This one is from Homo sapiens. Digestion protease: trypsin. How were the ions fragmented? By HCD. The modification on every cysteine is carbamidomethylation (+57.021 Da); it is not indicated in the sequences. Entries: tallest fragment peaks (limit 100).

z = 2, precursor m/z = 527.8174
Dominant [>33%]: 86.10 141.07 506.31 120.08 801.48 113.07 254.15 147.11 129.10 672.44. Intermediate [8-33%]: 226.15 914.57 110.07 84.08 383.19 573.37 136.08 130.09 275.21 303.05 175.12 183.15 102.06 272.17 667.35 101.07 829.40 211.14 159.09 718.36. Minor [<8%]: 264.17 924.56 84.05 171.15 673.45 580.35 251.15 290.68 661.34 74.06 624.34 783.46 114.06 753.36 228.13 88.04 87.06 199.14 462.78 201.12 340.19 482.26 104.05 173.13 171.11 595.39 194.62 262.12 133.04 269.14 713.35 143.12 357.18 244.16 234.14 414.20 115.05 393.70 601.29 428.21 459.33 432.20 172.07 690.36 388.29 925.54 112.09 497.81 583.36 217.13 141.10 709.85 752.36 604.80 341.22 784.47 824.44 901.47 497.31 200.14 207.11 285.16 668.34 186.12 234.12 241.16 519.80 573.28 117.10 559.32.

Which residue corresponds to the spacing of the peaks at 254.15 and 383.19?
It works out to 129.04, which fits glutamate (E) (residue mass 129.04).

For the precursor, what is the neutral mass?
Taking the proton mass 1.00728 off the m/z and then multiplying by 2 gives 1053.620 Da.

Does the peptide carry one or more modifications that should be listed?
Yes, it carries carbamylation on the N-terminus.

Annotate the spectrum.
147.11 y(1)+ +K, 275.21 y(2)+ +K, 388.29 y(3)+ +I, 459.33 y(4)+ +A, 573.37 y(5)+ +N, 672.44 y(6)+ +V, 801.48 y(7)+ +E, 914.57 y(8)+ +L, 141.07 b(1)+ +(+43.01)-P, 254.15 b(2)+ +L, 383.19 b(3)+ +E, 482.26 b(4)+ +V, 667.35 b(6)+ +NA, 129.10 y(1)-H2O+, 130.09 y(1)-NH3+, 113.07 a(1)+, 226.15 a(2)+, 285.16 internal VNA, 414.20 internal EVNA, 84.05 imm E-H2O, 84.08 imm K-NH3, 86.10 imm L/I, 87.06 imm N, 102.06 imm E

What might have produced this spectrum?
(+43.01)-PLEVNAIKK, 99%

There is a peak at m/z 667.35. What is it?
At m/z 667.35: b(6)+, corresponding to the first 6 residues (PLEVNA), charge 1+.

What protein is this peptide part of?
U4/U6.U5 tri-snRNP-associated protein 1 (SART1, O43290), residues 134 to 142.